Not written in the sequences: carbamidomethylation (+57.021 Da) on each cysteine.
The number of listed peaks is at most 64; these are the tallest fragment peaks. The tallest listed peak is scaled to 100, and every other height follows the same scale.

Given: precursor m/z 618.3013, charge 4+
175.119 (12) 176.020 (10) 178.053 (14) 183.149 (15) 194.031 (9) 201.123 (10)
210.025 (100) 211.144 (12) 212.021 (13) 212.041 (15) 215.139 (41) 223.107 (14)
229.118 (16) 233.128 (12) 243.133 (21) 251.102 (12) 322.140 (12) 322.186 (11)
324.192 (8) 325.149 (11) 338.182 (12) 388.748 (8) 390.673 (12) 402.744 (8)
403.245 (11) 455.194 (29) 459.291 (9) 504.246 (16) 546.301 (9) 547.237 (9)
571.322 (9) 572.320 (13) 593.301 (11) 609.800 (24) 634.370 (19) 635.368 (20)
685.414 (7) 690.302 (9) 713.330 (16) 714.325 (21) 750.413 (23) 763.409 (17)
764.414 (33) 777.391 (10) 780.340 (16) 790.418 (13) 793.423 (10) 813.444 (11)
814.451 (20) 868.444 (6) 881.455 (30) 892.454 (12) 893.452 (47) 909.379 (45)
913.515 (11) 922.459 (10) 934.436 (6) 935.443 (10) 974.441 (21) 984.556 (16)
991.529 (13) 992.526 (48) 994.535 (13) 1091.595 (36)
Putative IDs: {"RGHNEADEPSGTQPLMYQQIAK": 0.90}
Elemental formula: C104H164N32O36S
Calculated mass: 2469.1707 Da
Mass error: +2.2 ppm
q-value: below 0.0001
Taxon: Pseudomonas aeruginosa
Observed mass: 2469.176 Da
Assigned peaks:
175.119 (12)(?) 176.020 (10)(?) 178.053 (14)(?) 183.149 (15)(?) 194.031 (9)(?) 201.123 (10)(y2-NH3)
210.025 (100)(?) 211.144 (12)(?) 212.021 (13)(?) 212.041 (15)(?) 215.139 (41)(?) 223.107 (14)(?)
229.118 (16)(?) 233.128 (12)(?) 243.133 (21)(?) 251.102 (12)(?) 322.140 (12)(?) 322.186 (11)(?)
324.192 (8)(?) 325.149 (11)(?) 338.182 (12)(?) 388.748 (8)(?) 390.673 (12)(b7 2+) 402.744 (8)(?)
403.245 (11)(?) 455.194 (29)(b8 2+) 459.291 (9)(y4) 504.246 (16)(?) 546.301 (9)(y9 2+) 547.237 (9)(b10 2+)
571.322 (9)(?) 572.320 (13)(?) 593.301 (11)(?) 609.800 (24)(?) 634.370 (19)(?) 635.368 (20)(?)
685.414 (7)(?) 690.302 (9)(b13 2+) 713.330 (16)(?) 714.325 (21)(?) 750.413 (23)(y6) 763.409 (17)(?)
764.414 (33)(?) 777.391 (10)(?) 780.340 (16)(b7) 790.418 (13)(?) 793.423 (10)(?) 813.444 (11)(?)
814.451 (20)(?) 868.444 (6)(?) 881.455 (30)(y7) 892.454 (12)(?) 893.452 (47)(?) 909.379 (45)(b8)
913.515 (11)(?) 922.459 (10)(?) 934.436 (6)(?) 935.443 (10)(?) 974.441 (21)(?) 984.556 (16)(?)
991.529 (13)(?) 992.526 (48)(?) 994.535 (13)(y8) 1091.595 (36)(y9)

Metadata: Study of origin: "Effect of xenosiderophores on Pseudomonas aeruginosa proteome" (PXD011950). This sample is of Pseudomonas aeruginosa PAO1 origin. The sample: strain: PAO1; material: cell lysate; medium: iron-starvation medium. Protease: trypsin. Acquisition instrument: Q Exactive.